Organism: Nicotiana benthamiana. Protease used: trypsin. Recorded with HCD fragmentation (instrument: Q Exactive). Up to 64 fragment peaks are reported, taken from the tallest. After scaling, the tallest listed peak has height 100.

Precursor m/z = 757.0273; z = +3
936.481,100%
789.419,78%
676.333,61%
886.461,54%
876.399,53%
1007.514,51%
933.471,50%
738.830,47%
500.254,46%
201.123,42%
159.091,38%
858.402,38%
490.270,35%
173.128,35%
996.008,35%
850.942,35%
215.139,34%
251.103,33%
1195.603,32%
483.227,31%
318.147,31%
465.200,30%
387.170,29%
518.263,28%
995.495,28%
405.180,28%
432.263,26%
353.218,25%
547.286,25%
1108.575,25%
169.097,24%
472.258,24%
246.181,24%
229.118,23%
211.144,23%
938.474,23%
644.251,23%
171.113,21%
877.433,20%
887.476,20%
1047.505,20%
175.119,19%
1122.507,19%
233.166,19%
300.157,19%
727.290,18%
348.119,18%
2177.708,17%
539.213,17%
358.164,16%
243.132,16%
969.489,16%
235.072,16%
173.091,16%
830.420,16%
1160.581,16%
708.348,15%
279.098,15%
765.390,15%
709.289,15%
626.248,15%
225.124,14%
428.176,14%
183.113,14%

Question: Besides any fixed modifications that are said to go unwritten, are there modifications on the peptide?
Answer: Yes (oxidation on M3).

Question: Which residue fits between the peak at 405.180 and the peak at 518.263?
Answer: The gap amounts to 113.083; the matching residue is leucine or isoleucine (L/I) at residue mass 113.084.

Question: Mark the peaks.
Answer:
  246.181 y2 +VK
  432.263 y3 +W
  547.286 y4 +D
  676.333 y5 +E
  789.419 y6 +I
  936.481 y7 +F
  1007.514 y8 +A
  1108.575 y9 +T
  1195.603 y10 +S
  876.399 y16++
  171.113 b2 +GL
  318.147 b3 +M[Oxidation]
  405.180 b4 +S
  518.263 b5 +L
  858.402 b9
  387.170 b4-H2O
  500.254 b5-H2O
  490.270 a5
  169.097 internal PA
  173.091 internal TA
  173.128 internal SL-CO
  183.113 internal SL-H2O
  201.123 internal SL
  211.144 internal LP
  215.139 internal IE-CO
  225.124 internal IE-H2O
  243.132 internal IE
  428.176 internal PADGS
  159.091 immonium W

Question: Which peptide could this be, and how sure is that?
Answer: GLM[Oxidation]SLPADGSESTAFIEDWVK [near certain]